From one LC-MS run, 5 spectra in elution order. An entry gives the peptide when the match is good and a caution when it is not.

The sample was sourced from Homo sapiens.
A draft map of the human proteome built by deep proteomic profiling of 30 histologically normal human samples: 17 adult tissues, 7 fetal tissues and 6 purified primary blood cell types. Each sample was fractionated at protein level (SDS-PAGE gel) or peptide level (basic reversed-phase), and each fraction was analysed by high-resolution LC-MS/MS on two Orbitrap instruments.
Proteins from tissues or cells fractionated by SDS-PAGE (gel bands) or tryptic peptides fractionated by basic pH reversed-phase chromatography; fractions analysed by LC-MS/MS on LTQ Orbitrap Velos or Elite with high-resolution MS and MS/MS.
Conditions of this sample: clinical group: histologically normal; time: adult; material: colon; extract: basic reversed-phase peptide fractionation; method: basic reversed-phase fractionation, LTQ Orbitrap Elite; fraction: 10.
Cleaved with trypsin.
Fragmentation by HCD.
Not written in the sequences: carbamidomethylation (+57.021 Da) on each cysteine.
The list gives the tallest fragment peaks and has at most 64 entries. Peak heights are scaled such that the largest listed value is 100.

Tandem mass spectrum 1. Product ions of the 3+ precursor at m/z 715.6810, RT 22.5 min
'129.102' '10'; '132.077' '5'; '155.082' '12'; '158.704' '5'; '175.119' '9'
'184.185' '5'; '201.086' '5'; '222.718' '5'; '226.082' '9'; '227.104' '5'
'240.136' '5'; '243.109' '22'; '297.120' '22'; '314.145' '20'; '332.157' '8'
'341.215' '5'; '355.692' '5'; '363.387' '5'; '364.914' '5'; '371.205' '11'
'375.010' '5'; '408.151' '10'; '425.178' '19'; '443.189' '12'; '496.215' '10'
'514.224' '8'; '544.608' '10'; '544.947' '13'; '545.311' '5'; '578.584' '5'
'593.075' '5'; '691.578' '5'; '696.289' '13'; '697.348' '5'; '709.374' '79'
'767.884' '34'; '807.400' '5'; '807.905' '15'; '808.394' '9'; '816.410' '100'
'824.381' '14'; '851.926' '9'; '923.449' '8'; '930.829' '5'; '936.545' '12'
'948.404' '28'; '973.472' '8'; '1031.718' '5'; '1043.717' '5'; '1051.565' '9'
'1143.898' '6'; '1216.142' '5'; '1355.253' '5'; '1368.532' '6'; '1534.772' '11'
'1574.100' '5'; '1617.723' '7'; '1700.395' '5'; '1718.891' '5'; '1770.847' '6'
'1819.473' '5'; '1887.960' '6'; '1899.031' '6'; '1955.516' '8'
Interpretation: EANQAPPEEQDKVPHTAQR (confidence 90%)
PTMs: none
Chemical formula: C89H141N29O33
Mass error: -1.6 ppm
From protein: Alpha-N-acetylgalactosaminide alpha-2,6-sialyltransferase 1 (ST6GALNAC1, Q9NSC7)
Species: Homo sapiens
Order not fixed by the main ion series: E1-A2, N3-Q4, P7-Q10, K12-V13, P14-Q18
Matched peaks: y1 (175.119); b2 (201.086); int(PE) (227.104); int(NQ) (243.109); b3-H2O (297.120); int(ANQ) (314.145); b4-H2O (425.178); b4 (443.189); b5-H2O (496.215); b5 (514.224); y6 (709.374); y13++ (767.884); y14-H2O++ (807.400); y14-NH3++ (807.905); y14++ (816.410); y15++ (851.926); y8 (936.545); b9-H2O (948.404); y9 (1051.565); y13 (1534.772)

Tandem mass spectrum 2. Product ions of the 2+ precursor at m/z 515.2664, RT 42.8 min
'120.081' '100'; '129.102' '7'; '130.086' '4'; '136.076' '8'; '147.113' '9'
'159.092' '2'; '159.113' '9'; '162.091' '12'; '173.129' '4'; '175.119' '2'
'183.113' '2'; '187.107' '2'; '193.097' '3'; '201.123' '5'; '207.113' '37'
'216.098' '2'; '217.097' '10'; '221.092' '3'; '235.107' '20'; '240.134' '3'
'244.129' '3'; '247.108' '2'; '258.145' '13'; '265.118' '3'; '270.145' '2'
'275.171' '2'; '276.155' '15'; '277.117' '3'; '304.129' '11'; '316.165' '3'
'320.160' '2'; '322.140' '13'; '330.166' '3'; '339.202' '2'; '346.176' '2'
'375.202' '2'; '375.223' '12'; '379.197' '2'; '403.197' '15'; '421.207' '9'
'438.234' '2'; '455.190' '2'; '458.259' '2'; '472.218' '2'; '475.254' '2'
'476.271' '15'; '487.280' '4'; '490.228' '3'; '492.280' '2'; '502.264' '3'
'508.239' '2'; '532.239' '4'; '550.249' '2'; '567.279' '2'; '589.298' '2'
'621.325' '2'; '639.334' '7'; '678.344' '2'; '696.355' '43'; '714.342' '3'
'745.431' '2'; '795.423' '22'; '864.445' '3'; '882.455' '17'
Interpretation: FSVGYTVEK (confidence 99%)
PTMs: none
Chemical formula: C48H72N10O15
Mass error: +0.4 ppm
From protein: UDP-glucuronosyltransferase 2B17 (UGT2B17, O75795)
Species: Homo sapiens
Order not fixed by the main ion series: none
Matched peaks: F immonium (120.081); y1-H2O (129.102); y1-NH3 (130.086); Y immonium (136.076); y1 (147.113); int(SV-CO) (159.113); int(TV-CO) (173.129); int(TV-H2O) (183.113); int(SV) (187.107); int(GY-CO) (193.097); int(TV) (201.123); a2 (207.113); b2-H2O (217.097); int(GY) (221.092); b2 (235.107); int(SVG) (244.129); int(YT-H2O) (247.108); y2-H2O (258.145); int(YT) (265.118); y2 (276.155); int(GYT-H2O) (304.129); b3-H2O (316.165); int(VGY) (320.160); int(GYT) (322.140); int(TVE) (330.166); y3 (375.223); int(VGYT) (421.207); y4-H2O (458.259); y4 (476.271); y5-H2O (621.325); y5 (639.334); y6-H2O (678.344); y6 (696.355); y7 (795.423); y8-H2O (864.445); y8 (882.455)

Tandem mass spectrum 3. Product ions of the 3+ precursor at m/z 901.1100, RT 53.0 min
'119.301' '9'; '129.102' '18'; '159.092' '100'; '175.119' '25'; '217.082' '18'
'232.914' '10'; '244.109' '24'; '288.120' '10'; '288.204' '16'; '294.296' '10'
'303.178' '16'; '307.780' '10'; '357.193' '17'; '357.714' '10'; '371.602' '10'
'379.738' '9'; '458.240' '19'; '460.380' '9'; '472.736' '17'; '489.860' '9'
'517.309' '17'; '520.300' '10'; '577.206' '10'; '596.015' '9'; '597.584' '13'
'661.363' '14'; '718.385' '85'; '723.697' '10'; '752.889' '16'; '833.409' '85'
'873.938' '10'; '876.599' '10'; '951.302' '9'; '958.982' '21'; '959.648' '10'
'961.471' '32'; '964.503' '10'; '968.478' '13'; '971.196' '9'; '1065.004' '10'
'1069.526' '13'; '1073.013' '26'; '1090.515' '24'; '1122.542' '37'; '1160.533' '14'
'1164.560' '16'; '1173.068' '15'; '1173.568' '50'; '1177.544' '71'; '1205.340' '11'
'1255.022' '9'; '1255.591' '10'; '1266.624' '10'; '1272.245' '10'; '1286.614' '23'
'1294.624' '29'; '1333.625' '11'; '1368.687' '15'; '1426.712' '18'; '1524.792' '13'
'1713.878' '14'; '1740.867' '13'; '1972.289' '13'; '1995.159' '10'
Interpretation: IGWTVNDRPVTEGVSEQDGGSTLQR (confidence 99%)
PTMs: none
Chemical formula: C113H181N35O42
Mass error: -0.8 ppm
From protein: Hemicentin-2 (HMCN2, Q8NDA2)
Species: Homo sapiens
Order not fixed by the main ion series: G2-W3, N6-E12, G13-V14, G20-S21, T22-L23
Matched peaks: W immonium (159.092); y1 (175.119); int(SE) (217.082); int(GW) (244.109); int(TEG) (288.120); y2 (303.178); b3 (357.193); b4 (458.240); y4 (517.309); y6 (661.363); y7 (718.385); y8 (833.409); y9 (961.471); y20++ (1073.013); y10 (1090.515); y21++ (1122.542); y22-NH3++ (1164.560); y22++ (1173.068); y11 (1177.544); b24-NH3++ (1255.591); y24++ (1294.624); y13 (1333.625); b12 (1368.687); b14 (1524.792); b16 (1740.867)

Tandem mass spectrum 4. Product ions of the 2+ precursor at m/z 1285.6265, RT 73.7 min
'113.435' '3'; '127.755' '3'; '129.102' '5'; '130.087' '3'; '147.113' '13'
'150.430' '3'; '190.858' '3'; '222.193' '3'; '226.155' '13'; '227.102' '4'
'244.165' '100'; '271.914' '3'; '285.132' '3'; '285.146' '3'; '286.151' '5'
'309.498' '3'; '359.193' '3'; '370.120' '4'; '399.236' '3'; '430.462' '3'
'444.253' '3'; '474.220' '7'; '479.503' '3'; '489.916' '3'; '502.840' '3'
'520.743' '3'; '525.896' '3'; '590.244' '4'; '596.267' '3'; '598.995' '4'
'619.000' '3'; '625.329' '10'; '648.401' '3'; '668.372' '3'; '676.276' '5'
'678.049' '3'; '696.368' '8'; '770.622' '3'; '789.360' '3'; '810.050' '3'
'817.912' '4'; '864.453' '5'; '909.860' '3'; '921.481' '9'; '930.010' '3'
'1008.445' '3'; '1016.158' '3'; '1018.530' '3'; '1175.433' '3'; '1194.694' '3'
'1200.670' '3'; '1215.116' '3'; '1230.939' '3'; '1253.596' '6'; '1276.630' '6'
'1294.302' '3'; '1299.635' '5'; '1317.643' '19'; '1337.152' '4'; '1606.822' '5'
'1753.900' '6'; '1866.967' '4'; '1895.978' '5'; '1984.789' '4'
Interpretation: ERIPEAPAGPPSDFGLFLSDDDPK (confidence 99%)
PTMs: none
Chemical formula: C115H172N28O39
Mass error: +1.9 ppm
From protein: Talin-1 (TLN1, Q9Y490)
Species: Homo sapiens
Order not fixed by the main ion series: E1-R2, P4-E5, P7-A8, P11-D13, F14-L16, S19-D20
Matched peaks: y1-H2O (129.102); y1-NH3 (130.087); y1 (147.113); y2-H2O (226.155); int(PE) (227.102); y2 (244.165); b2 (286.151); y3 (359.193); b3 (399.236); y4 (474.220); b5 (625.329); a6 (668.372); y6 (676.276); b6 (696.368); y7 (789.360); b16++ (817.912); b8 (864.453); b9 (921.481); b10 (1018.530); y11 (1253.596); prec-H2O++ (1276.630); b13-H2O (1299.635); b13 (1317.643)

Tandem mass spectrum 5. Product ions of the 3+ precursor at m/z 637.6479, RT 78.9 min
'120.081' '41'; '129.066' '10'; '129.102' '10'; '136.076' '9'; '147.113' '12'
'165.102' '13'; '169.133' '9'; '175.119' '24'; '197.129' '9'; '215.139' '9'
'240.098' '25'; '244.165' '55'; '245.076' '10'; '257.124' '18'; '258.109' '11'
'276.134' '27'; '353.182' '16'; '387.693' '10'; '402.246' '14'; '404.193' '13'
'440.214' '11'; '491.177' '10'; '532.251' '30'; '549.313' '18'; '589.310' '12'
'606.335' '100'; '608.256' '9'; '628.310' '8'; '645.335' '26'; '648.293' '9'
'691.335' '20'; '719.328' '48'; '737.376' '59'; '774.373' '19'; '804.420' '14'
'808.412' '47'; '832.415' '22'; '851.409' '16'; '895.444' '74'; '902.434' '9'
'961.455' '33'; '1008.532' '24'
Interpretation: FQQQLEQLSAMGFLNR with an M+1 precursor (confidence 75%); or FQQQLEQ[Deamidated]LSAMGFLNR (confidence 15%)
Either deamidation, or the instrument picked a heavier isotope.
From protein: Ubiquilin-1 (UBQLN1, Q9UMX0)
Species: Homo sapiens
Matched peaks for the first candidate: F immonium (120.081); y1 (175.119); int(EQ-H2O) (240.098); int(QQ) (257.124); int(EQ) (258.109); b2 (276.134); y3 (402.246); b3 (404.193); b4 (532.251); y4 (549.313); y5-NH3 (589.310); y5 (606.335); b5-NH3 (628.310); b5 (645.335); y6 (737.376); b6 (774.373); y7 (808.412); y8 (895.444); b7 (902.434); y9 (1008.532)